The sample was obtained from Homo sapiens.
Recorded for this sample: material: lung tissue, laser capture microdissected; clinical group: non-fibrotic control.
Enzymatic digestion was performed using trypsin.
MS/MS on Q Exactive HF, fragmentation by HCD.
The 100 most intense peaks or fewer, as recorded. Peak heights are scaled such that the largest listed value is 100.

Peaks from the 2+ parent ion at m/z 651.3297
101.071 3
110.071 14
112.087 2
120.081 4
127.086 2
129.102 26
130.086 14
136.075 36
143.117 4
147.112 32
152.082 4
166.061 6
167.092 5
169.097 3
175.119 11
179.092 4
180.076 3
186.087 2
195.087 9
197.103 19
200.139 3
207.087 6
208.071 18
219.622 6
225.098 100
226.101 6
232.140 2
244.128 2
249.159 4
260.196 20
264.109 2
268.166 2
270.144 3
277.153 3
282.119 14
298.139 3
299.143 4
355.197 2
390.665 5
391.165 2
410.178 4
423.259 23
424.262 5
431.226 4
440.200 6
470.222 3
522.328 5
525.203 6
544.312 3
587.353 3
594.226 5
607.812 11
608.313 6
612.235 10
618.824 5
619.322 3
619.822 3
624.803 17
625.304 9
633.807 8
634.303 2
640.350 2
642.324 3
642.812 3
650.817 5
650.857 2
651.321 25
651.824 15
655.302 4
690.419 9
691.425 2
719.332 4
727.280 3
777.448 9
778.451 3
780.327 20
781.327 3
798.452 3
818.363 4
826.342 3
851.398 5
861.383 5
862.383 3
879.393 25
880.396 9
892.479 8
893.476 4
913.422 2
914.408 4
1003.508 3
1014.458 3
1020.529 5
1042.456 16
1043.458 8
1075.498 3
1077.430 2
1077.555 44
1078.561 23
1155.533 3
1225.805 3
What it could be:
* SHGQDSPAVYLK (confidence 0.99)
Modified residues: none; Theoretical neutral mass: 1300.6412 Da; Mass error: +2.8 ppm; Backbone bonds with an ion: 10 of 11; From protein: Thyroglobulin (TG, P01266); Protein positions: 1668-1679; Protein's organism: Homo sapiens; Observed mass: 1300.645 Da
Assigned peaks: 147.112 [y(1)], 260.196 [y(2)], 423.259 [y(3)], 522.328 [y(4)], 690.419 [y(6)], 777.448 [y(7)], 892.479 [y(8)], 1020.529 [y(9)], 1077.555 [y(10)], 607.812 [y(11)^2], 225.098 [b(2)], 282.119 [b(3)], 410.178 [b(4)], 525.203 [b(5)], 612.235 [b(6)], 780.327 [b(8)], 390.665 [b(8)^2], 879.393 [b(9)], 440.200 [b(9)^2], 1042.456 [b(10)], 1155.533 [b(11)], 129.102 [y(1)-H2O], 130.086 [y(1)-NH3], 1003.508 [y(9)-NH3], 207.087 [b(2)-H2O], 264.109 [b(3)-H2O], 594.226 [b(6)-H2O], 861.383 [b(9)-H2O], 197.103 [a(2)], 851.398 [a(9)], 1014.458 [a(10)], 642.324 [precursor-H2O^2], 642.812 [precursor-NH3^2], 167.092 [HG-CO internal], 169.097 [PA internal], 186.087 [GQ internal], 195.087 [HG internal], 249.159 [YL-CO internal], 268.166 [PAV internal], 277.153 [YL internal], 355.197 [SPAV internal], 431.226 [PAVY internal], 544.312 [PAVYL internal], 101.071 [imm. Q], 110.071 [imm. H], 136.075 [imm. Y], 226.101 [b(2) M+1], 391.165 [b(8)^2 M+1], 424.262 [y(3) M+1], 608.313 [y(11)^2 M+1], 691.425 [y(6) M+1], 778.451 [y(7) M+1], 781.327 [b(8) M+1], 862.383 [b(9)-H2O M+1], 880.396 [b(9) M+1], 893.476 [y(8) M+1], 1043.458 [b(10) M+1], 1078.561 [y(10) M+1]